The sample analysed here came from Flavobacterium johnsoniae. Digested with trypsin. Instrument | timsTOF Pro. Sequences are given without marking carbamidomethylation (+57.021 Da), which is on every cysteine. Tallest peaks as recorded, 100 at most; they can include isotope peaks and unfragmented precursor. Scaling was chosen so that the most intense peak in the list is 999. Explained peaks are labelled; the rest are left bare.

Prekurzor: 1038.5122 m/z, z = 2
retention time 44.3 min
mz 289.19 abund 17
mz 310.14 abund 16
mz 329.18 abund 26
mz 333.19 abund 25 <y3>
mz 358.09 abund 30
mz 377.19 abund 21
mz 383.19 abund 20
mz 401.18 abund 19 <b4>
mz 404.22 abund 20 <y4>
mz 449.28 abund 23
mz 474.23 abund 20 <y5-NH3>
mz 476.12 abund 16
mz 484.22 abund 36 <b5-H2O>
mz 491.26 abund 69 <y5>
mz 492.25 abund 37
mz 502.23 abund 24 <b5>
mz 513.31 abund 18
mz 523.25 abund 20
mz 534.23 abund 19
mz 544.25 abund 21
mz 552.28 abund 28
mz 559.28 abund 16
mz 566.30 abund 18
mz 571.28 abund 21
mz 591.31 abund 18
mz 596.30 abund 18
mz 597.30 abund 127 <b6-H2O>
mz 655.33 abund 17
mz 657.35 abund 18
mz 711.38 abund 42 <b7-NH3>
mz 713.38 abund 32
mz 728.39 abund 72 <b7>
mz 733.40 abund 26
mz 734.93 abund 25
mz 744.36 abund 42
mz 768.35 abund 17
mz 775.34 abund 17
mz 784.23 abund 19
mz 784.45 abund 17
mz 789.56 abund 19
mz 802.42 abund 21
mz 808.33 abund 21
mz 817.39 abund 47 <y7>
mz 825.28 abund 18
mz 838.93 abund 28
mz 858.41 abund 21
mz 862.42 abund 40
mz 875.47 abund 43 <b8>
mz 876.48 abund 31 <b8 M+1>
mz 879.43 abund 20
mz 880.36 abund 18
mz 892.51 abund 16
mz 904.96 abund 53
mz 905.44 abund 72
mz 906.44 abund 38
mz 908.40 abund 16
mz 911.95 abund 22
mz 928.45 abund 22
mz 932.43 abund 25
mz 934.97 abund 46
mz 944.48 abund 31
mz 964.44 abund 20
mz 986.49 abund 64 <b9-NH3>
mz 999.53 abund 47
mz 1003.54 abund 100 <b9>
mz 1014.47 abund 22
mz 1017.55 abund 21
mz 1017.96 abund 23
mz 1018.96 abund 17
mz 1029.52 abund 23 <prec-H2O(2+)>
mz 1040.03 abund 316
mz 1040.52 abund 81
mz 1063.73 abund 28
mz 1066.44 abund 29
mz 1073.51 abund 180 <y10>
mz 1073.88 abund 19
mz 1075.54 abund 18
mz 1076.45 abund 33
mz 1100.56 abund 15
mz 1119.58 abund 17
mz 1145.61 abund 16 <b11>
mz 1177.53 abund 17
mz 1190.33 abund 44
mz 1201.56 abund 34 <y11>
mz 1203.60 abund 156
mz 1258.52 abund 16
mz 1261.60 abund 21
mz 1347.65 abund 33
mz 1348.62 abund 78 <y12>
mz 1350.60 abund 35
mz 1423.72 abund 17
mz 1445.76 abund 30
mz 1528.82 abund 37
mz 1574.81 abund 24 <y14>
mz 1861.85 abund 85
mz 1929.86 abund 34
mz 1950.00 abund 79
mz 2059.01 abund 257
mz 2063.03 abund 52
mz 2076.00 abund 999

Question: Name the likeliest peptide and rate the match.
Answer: SQNATLLFQAANYYSATGR (very high, 99%)

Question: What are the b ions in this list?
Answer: b4, b5, b7, b8, b9 and b11.

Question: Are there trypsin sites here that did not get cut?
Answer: The peptide contains none.